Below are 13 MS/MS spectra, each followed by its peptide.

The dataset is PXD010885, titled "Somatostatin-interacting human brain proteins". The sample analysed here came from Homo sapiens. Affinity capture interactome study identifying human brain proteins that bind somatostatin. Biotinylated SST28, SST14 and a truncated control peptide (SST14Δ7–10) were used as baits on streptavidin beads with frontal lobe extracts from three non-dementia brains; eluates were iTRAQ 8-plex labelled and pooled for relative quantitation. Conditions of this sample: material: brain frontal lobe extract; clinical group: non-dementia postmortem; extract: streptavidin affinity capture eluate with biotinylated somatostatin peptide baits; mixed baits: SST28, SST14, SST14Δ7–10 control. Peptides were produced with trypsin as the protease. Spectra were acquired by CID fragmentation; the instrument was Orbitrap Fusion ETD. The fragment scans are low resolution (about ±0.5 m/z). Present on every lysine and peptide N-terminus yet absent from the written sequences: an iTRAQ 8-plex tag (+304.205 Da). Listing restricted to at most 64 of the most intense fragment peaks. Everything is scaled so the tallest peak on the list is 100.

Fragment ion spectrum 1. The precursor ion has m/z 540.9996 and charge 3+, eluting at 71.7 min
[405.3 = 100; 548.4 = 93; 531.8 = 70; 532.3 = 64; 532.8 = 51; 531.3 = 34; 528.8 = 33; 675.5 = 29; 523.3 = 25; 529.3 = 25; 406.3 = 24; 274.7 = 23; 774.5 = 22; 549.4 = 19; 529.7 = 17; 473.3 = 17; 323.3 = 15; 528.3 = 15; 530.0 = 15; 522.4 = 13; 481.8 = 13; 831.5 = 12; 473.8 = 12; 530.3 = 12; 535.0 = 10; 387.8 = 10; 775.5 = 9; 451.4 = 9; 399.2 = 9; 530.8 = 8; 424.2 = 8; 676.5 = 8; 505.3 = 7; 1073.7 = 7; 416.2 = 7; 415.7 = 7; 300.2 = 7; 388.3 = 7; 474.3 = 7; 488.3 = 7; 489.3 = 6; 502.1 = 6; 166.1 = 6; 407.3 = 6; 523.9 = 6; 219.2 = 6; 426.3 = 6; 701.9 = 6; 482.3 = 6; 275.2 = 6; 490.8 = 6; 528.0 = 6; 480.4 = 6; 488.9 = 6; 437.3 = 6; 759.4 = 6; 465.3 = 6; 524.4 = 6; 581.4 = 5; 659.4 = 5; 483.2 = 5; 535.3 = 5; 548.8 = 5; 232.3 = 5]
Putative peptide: TVGIVGNQPK
Probability correct: 0.99
Molecular formula: C58[13C]14H125N19[15N]2O20 | Calculated mass: 1619.9820 Da | Intensity explained: 31% | Bond coverage: 7 of 9 | Protein match: Propionyl-CoA carboxylase beta chain, mitochondrial (PCCB, P05166) | Observed mass: 1619.977 Da
Peak identities:
mz,ion
548.4,y2
531.3,y2-17
675.5,b4
274.7,y2(2+)
774.5,b5
473.3,b7(2+)
528.3,b8-18(2+)
831.5,b6
535.0,parent-18(3+)
387.8,b5(2+)
775.5,b5+i
451.4,y1
424.2,y5(2+)
505.3,b2
1073.7,b8
659.4,y3-17

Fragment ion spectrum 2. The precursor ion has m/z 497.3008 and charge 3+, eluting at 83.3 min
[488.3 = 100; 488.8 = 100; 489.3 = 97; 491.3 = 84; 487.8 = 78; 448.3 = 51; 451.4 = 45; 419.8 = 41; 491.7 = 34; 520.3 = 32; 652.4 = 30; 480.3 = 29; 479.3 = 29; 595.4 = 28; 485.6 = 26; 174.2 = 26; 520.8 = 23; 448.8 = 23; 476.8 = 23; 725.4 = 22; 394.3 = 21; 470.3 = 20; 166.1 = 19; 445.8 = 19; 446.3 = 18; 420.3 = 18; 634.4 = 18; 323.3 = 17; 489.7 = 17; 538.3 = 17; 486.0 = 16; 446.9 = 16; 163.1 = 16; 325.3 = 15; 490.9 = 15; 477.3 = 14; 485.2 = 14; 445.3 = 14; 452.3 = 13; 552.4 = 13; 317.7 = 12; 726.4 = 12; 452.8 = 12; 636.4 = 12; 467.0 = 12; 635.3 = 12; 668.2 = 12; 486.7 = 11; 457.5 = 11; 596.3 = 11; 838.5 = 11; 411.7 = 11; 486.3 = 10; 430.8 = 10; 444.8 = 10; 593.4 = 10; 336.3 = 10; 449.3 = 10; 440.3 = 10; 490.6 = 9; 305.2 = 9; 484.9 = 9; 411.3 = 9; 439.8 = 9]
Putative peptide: SLYGLGGSK
Probability correct: 0.99
Molecular formula: C53[13C]14H112N16[15N]2O19 | Calculated mass: 1488.8762 Da | Intensity explained: 29% | Bond coverage: 6 of 8 | Observed mass: 1488.881 Da
Peak identities:
mz,ion
491.3,parent-18(3+)
448.3,b6(2+)
451.4,y1
419.8,b5(2+)
520.3,b8(2+)
652.4,y4
595.4,y3
476.8,b7(2+)
725.4,b4
538.3,y2
452.3,y1+i
726.4,b4+i
596.3,y3+i
838.5,b5
411.7,y6(2+)

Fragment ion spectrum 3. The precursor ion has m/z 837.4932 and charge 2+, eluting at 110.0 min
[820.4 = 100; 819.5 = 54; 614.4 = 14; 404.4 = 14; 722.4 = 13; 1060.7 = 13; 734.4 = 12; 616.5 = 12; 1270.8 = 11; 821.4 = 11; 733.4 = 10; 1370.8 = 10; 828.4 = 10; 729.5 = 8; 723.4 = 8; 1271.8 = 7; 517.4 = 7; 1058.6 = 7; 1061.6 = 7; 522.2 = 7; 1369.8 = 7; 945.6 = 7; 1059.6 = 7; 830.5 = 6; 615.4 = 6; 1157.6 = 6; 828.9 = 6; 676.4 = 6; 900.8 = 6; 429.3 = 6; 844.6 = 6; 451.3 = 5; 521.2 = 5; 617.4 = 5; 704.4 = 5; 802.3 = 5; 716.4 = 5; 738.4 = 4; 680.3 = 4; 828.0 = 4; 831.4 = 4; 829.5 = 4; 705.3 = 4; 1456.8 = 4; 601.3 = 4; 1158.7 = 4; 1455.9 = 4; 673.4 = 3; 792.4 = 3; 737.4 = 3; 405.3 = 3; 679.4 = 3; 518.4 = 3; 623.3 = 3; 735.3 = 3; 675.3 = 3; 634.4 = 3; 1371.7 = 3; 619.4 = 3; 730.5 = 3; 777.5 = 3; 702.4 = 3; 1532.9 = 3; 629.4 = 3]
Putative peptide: VLVLDTDYK
Probability correct: 0.99
Molecular formula: C63[13C]14H128N16[15N]2O22 | Calculated mass: 1672.9861 Da | Intensity explained: 29% | Bond coverage: 6 of 8 | Protein match: Beta-lactoglobulin (LGB, P02754) | Observed mass: 1672.972 Da
Peak identities:
mz,ion
614.4,y2
404.4,b1
1060.7,b7
616.5,b3
1270.8,y8
828.4,parent-18(2+)
1271.8,y8+i
517.4,b2
1058.6,y6
1061.6,b7+i
830.5,y4
615.4,y2+i
1157.6,y7
844.6,b5
451.3,y1
617.4,b3+i
831.4,y4+i
1158.7,y7+i
405.3,b1+i
518.4,b2+i

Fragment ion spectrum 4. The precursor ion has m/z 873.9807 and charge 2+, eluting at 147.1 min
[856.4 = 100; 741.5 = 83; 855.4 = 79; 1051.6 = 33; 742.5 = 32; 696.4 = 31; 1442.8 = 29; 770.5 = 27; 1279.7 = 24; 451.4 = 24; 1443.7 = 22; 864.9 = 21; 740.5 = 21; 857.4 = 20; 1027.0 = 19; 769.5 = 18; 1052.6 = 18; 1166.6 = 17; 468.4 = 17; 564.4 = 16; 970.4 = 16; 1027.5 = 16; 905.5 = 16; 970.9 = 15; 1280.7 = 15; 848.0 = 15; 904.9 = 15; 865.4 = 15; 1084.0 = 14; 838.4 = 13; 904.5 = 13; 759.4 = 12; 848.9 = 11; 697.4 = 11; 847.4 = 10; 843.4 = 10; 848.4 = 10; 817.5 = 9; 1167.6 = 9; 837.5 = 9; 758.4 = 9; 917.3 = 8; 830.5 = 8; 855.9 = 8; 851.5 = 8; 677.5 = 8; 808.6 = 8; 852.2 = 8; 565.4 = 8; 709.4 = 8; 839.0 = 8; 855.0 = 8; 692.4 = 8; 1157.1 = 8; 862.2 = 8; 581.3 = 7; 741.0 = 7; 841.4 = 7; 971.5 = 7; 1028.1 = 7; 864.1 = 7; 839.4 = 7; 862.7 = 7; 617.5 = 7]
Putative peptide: YLDFSSIITEVR
Probability correct: 0.90
Molecular formula: C73[13C]7H127N18[15N]O24 | Calculated mass: 1745.9507 Da | Intensity explained: 22% | Bond coverage: 6 of 11 | Protein match: Keratin, type II cytoskeletal 78 (KRT78, Q8N1N4) | Observed mass: 1745.947 Da
Peak identities:
mz,ion
1051.6,y9
696.4,b3
1279.7,y11
864.9,parent-18(2+)
1052.6,y9+i
1166.6,y10
468.4,b1
1280.7,y11+i
904.5,y8
697.4,b3+i
843.4,b4
817.5,y7
1167.6,y10+i
581.3,b2
617.5,y5

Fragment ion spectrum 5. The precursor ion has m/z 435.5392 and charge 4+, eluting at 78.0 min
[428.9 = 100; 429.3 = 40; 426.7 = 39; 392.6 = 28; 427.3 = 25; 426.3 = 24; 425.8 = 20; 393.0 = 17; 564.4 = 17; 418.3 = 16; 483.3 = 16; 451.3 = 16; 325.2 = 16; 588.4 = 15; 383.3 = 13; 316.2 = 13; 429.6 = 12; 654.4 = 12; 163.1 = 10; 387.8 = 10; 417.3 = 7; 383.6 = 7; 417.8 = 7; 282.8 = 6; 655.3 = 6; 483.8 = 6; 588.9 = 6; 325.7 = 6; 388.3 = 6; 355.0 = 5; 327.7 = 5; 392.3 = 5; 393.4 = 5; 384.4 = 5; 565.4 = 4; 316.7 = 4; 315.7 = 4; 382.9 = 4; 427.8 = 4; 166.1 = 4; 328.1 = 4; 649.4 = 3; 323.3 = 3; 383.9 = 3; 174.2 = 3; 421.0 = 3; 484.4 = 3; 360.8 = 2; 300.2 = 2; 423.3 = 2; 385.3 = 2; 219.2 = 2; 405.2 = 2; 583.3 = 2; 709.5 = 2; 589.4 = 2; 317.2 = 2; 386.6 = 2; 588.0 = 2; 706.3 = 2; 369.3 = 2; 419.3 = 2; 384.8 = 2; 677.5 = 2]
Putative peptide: IDKPILK
Probability correct: 0.90
Molecular formula: C60[13C]21H143N18[15N]3O19 | Calculated mass: 1738.1485 Da | Intensity explained: 16% | Bond coverage: 5 of 6 | Observed mass: 1738.128 Da
Peak identities:
mz,ion
564.4,y2
418.3,b1
483.3,b3(2+)
451.3,y1
588.4,b5(2+)
387.8,y4(2+)
565.4,y2+i
419.3,b1+i
677.5,y3

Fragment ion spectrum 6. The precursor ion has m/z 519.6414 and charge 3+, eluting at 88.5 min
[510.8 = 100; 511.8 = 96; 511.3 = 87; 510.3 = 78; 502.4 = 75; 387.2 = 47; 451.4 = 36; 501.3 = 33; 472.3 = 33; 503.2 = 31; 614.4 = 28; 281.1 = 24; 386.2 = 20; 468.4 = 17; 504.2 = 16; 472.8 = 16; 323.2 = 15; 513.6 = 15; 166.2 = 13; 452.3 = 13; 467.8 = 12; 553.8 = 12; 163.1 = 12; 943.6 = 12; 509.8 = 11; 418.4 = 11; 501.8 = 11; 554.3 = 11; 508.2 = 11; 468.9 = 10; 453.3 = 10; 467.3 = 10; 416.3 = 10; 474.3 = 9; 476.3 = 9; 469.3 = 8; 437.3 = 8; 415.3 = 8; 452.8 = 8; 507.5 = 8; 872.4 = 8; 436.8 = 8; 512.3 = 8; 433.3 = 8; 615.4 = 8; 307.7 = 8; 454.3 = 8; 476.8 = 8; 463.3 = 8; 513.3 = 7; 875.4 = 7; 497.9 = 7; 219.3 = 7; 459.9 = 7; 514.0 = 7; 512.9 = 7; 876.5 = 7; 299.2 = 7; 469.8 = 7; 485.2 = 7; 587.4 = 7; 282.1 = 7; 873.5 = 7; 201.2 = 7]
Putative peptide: LPVEEAYK
Probability correct: 0.90
Molecular formula: C58[13C]14H117N15[15N]2O20 | Calculated mass: 1555.9071 Da | Intensity explained: 14% | Bond coverage: 3 of 7 | Protein match: Desmoplakin (DSP, P15924) | Observed mass: 1555.902 Da
Peak identities:
mz,ion
451.4,y1
472.3,y5(2+) or b6(2+)
614.4,y2 or b3
452.3,y1+i
553.8,b7(2+)
943.6,y5 or b6
418.4,b1
872.4,b5
436.8,b5(2+)
433.3,y1-18

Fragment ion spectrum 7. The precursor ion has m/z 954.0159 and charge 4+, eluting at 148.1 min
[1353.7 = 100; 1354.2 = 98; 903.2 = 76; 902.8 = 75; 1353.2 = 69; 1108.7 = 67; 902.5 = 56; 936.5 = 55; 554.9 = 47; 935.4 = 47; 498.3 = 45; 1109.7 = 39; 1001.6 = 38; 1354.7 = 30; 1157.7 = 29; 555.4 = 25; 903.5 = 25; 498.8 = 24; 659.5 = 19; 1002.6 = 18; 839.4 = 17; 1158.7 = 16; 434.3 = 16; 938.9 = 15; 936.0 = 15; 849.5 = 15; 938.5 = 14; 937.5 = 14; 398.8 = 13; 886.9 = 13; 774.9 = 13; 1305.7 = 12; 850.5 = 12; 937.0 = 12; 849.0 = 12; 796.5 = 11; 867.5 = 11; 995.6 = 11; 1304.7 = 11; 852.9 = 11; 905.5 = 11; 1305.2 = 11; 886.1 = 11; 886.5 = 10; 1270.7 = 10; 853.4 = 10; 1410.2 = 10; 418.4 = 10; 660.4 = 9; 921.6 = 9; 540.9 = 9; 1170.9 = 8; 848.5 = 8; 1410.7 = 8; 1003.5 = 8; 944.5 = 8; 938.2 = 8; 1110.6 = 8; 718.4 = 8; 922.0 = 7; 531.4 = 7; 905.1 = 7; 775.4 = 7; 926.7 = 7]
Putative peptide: LIQHAQIPPEDSEIITNMAHLGVPIVTDSTLR
Probability correct: 0.90
Molecular formula: C161[13C]7H278N45[15N]O52S | Calculated mass: 3812.0449 Da | Intensity explained: 42% | Bond coverage: 11 of 31 | Protein match: Syntaxin-binding protein 1 (STXBP1, P61764) | Observed mass: 3812.034 Da
Peak identities:
mz,ion
902.8,y25(3+)
1353.2,y25(2+)
1108.7,b7
554.9,b7(2+)
498.3,b6(2+)
1109.7,b7+i
1001.6,y9
1157.7,y11
659.5,b3
1002.6,y9+i
1158.7,y11+i
434.3,b5(2+)
849.5,b5-18
938.5,b14(2+) or b23(3+)
398.8,b4(2+)
796.5,b4
867.5,b5
995.6,b6
1304.7,y24(2+)
886.5,y8-18 or b21(3+)
1270.7,y12
418.4,b1
660.4,b3+i
531.4,b2

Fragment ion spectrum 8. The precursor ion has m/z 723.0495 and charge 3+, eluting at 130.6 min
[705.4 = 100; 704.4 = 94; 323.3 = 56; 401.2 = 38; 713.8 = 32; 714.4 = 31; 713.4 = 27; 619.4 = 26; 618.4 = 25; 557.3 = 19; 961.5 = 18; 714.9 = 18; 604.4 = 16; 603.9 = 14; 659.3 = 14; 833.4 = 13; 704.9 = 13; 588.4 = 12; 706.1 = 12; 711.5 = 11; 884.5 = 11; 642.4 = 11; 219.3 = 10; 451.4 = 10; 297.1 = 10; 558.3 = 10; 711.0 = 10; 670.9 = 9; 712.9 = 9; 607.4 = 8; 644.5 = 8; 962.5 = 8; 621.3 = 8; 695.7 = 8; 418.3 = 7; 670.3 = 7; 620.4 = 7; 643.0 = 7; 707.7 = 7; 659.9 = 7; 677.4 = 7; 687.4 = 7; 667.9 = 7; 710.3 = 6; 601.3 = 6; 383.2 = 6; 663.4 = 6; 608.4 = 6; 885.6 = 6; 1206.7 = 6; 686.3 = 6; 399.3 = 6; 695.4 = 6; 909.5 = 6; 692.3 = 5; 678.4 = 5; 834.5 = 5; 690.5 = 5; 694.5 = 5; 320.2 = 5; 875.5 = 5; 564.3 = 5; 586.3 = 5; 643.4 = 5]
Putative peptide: INWDQPAEAIHNWIR
Probability correct: 0.90
Molecular formula: C92[13C]7H147N28[15N]O26 | Calculated mass: 2166.1277 Da | Intensity explained: 13% | Bond coverage: 5 of 14 | Protein match: Cytosolic 10-formyltetrahydrofolate dehydrogenase (ALDH1L1, O75891) | Observed mass: 2166.127 Da
Peak identities:
mz,ion
961.5,b5
603.9,y10(2+)
833.4,b4
588.4,y4
712.9,b10-18(2+)
962.5,b5+i
418.3,b1
667.9,y11(2+)
1206.7,y10
909.5,y7
834.5,b4+i
690.5,a3
875.5,y14(2+)

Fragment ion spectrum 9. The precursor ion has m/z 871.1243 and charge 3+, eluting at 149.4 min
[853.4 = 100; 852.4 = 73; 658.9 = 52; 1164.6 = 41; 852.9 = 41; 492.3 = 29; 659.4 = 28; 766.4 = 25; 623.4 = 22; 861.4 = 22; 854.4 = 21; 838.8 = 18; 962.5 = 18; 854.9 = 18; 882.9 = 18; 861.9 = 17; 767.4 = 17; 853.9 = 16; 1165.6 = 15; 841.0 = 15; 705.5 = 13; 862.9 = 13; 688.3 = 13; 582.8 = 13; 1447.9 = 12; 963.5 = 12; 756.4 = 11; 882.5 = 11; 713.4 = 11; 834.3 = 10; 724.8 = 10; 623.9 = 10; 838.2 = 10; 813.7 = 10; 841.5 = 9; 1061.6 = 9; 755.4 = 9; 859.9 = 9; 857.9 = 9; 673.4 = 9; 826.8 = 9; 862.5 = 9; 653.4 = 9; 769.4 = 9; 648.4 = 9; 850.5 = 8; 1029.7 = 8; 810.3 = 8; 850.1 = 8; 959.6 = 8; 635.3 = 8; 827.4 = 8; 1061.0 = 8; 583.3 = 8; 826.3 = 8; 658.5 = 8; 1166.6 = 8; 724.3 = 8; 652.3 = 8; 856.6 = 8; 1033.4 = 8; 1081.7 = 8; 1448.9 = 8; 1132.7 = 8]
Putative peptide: WVDTQVVLAMPYDTPVPGYR
Probability correct: 0.90
Molecular formula: C114[13C]7H183N28[15N]O33S | Calculated mass: 2610.3459 Da | Intensity explained: 23% | Bond coverage: 6 of 19 | Observed mass: 2610.351 Da
Peak identities:
mz,ion
658.9,b9(2+)
1164.6,y10
492.3,y4
962.5,b14(2+)
1165.6,y10+i
705.5,b3
582.8,y10(2+)
1447.9,b10
724.8,b10(2+)
648.4,y11(2+)
1061.0,y19(2+) or b16(2+)
1448.9,b10+i
1132.7,b7

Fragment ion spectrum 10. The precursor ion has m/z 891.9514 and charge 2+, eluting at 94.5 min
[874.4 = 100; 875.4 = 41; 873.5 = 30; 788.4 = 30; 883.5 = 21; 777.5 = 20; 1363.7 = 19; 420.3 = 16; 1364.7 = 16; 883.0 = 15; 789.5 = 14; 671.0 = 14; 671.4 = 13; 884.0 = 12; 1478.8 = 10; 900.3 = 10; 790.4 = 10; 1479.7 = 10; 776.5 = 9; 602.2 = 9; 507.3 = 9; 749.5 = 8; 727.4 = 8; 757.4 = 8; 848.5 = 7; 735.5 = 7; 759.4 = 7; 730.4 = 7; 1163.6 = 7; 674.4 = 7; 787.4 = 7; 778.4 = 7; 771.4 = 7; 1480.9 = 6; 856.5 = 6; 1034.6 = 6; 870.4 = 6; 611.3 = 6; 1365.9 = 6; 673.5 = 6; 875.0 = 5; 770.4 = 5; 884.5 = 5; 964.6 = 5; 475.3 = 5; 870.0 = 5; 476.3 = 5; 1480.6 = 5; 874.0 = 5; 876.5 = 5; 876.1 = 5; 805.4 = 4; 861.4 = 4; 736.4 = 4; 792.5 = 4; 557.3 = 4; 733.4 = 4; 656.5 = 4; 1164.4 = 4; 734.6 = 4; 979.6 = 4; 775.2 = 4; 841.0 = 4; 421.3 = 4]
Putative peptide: DSLENTLTETEAR
Probability correct: 0.90
Molecular formula: C66[13C]7H123N20[15N]O30 | Calculated mass: 1781.8950 Da | Intensity explained: 18% | Bond coverage: 5 of 12 | Observed mass: 1781.888 Da
Peak identities:
mz,ion
1363.7,y12
420.3,b1
1364.7,y12+i
883.0,parent-18(2+)
602.2,b3-18
507.3,b2
749.5,b4
1163.6,y10
1034.6,y9
964.6,b6
1164.4,y10+i
421.3,b1+i

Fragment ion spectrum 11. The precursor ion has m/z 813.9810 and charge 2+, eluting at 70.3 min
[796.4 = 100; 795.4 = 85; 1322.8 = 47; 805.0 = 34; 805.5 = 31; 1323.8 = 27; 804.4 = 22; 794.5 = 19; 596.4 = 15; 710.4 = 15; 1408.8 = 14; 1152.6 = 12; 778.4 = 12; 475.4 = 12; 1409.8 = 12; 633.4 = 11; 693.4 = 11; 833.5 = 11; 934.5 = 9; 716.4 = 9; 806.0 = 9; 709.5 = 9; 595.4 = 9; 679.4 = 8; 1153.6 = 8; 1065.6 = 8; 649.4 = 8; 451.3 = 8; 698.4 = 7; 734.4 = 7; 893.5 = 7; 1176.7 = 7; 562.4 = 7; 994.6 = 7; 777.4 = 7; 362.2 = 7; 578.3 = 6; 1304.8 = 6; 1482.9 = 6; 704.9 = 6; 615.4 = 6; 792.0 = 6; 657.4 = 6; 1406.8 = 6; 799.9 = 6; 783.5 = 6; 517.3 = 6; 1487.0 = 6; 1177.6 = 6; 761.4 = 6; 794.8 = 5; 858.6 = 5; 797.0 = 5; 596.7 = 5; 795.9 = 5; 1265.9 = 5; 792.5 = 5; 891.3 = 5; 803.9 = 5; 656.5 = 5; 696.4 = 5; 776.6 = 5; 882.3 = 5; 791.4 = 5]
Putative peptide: GLSATVTGGQK
Probability correct: 0.99
Molecular formula: C56[13C]14H123N19[15N]2O22 | Calculated mass: 1625.9562 Da | Intensity explained: 27% | Bond coverage: 8 of 10 | Protein match: Myelin proteolipid protein (PLP1, P60201) | Observed mass: 1625.947 Da
Peak identities:
mz,ion
805.0,parent-18(2+)
794.5,y5
1152.6,y9
475.4,b2
633.4,b4
693.4,y4
833.5,b6
934.5,b7
716.4,b5-18
1153.6,y9+i
1065.6,y8
451.3,y1
734.4,b5
893.5,y6
1176.7,b10
994.6,y7
777.4,y5-17
362.2,b1
615.4,b4-18
1177.6,b10+i
1265.9,y10
776.6,y5-18

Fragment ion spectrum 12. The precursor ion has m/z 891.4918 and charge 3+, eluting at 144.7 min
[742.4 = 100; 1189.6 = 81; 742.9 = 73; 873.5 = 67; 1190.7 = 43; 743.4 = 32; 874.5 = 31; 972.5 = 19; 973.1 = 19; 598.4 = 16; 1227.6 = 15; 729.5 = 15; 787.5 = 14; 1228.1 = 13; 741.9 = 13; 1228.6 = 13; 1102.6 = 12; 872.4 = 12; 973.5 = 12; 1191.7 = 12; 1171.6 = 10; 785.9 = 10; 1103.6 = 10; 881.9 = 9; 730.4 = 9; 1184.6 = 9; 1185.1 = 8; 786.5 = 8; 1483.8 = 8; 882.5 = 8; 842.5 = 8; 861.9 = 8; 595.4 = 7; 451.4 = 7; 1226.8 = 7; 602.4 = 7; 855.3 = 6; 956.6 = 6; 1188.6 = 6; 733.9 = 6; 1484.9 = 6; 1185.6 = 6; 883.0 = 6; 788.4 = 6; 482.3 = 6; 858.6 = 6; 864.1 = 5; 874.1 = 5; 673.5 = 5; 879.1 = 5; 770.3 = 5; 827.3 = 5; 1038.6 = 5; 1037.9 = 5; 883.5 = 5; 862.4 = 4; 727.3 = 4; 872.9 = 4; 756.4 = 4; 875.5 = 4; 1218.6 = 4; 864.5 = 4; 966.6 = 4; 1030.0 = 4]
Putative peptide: SPITGNDLSPPVSFNLMFK
Probability correct: 0.99
Molecular formula: C108[13C]14H194N28[15N]2O34S | Calculated mass: 2671.4505 Da | Intensity explained: 40% | Bond coverage: 9 of 18 | Protein match: Glycine--tRNA ligase (GARS1, P41250) | Observed mass: 2671.454 Da
Peak identities:
mz,ion
1189.6,b9
742.9,y10(2+)
1190.7,y7
972.5,b16(2+) or b7-17
598.4,y2
729.5,y3
741.9,b12(2+)
1102.6,b8
1191.7,y7+i
1171.6,b9-18
1103.6,y6
730.4,y3+i
1483.8,y10
595.4,b9(2+)
451.4,y1
602.4,b3
956.6,y5
1484.9,y10+i

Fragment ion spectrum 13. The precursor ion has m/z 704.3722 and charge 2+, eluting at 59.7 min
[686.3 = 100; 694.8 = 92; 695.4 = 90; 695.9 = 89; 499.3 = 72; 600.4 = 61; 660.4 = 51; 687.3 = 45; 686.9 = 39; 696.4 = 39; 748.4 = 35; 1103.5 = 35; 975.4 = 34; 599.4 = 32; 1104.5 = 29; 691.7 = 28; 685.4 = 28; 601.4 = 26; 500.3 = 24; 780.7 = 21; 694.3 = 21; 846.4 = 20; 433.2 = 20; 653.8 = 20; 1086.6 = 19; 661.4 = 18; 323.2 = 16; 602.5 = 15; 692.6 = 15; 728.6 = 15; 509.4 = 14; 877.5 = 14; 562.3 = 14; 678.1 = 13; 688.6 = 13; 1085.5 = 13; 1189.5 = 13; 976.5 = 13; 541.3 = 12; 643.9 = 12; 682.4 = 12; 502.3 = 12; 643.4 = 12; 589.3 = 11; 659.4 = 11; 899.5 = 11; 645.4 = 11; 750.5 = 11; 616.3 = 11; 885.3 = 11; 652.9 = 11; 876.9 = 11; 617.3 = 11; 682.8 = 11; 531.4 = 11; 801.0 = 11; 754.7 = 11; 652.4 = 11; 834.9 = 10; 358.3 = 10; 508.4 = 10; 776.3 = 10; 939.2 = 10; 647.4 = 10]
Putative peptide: QEADEATLAR
Probability correct: 0.90
Molecular formula: C51[13C]7H98N17[15N]O22 | Calculated mass: 1406.7308 Da | Intensity explained: 22% | Bond coverage: 4 of 9 | Protein match: Glial fibrillary acidic protein (GFAP, P14136) | Observed mass: 1406.730 Da
Peak identities:
mz,ion
695.4,parent-18(2+)
660.4,y6
748.4,b4
975.4,y9
846.4,y8
433.2,b1
661.4,y6+i
877.5,b5
562.3,b2
976.5,y9+i
643.4,y6-17
616.3,b3-17
531.4,y5